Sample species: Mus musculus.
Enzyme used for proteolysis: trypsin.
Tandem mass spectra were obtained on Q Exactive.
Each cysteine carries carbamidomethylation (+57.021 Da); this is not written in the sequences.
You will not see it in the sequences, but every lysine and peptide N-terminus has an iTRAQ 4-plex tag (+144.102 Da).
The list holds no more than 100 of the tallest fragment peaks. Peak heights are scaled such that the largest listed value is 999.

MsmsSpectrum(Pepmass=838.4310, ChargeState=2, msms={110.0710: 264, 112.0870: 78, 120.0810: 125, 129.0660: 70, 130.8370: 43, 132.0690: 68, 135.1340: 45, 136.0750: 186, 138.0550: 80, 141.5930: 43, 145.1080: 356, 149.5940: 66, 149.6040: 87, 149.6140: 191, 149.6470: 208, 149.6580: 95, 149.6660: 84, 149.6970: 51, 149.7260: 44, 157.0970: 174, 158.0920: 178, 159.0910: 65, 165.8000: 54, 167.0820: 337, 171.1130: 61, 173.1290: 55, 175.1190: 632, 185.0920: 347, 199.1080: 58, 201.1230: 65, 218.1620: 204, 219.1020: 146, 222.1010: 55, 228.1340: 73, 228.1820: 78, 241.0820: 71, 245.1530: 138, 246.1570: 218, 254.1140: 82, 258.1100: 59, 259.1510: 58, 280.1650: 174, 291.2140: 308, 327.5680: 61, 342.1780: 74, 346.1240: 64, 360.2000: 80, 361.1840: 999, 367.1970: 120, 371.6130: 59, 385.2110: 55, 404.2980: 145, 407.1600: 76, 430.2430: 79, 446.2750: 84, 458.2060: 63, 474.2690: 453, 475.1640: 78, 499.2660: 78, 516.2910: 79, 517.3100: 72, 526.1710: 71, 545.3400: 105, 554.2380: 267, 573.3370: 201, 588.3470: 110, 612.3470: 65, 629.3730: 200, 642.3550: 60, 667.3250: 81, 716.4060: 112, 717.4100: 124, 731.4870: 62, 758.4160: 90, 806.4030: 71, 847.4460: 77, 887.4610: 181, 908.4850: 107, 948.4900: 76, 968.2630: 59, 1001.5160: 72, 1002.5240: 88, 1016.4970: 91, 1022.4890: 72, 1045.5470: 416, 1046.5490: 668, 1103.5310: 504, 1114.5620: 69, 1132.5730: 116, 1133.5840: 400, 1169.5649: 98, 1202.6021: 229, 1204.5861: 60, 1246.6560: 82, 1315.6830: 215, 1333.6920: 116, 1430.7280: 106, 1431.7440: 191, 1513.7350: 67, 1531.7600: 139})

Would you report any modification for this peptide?
No modifications to list.

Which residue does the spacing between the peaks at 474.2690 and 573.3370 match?
For a gap of 99.0680, the match is valine (V), with residue mass 99.0684.

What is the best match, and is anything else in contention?
TDLVSEEELNNLR [0.99]

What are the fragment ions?
ion	m/z
y1 +R	175.1190
y4 +NNL	516.2910
y5 +L	629.3730
y6 +E	758.4160
y7 +E	887.4610
y8 +E	1016.4970
y9 +S	1103.5310
y10 +V	1202.6021
y11 +L	1315.6830
b1 +T	246.1570
b2 +D	361.1840
b3 +L	474.2690
b4 +V	573.3370
y1-NH3	158.0920
y4-NH3	499.2660
y5-NH3	612.3470
b5-H2O	642.3550
a1	218.1620
a3	446.2750
a4	545.3400
internal LNN	342.1780
internal SEE	346.1240
internal SEEE	475.1640
imm R-NH3	112.0870
cleaved tag	145.1080

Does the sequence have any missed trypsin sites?
None were missed.

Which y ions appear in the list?
y1, y4, y5, y6, y7, y8, y9, y10 and y11.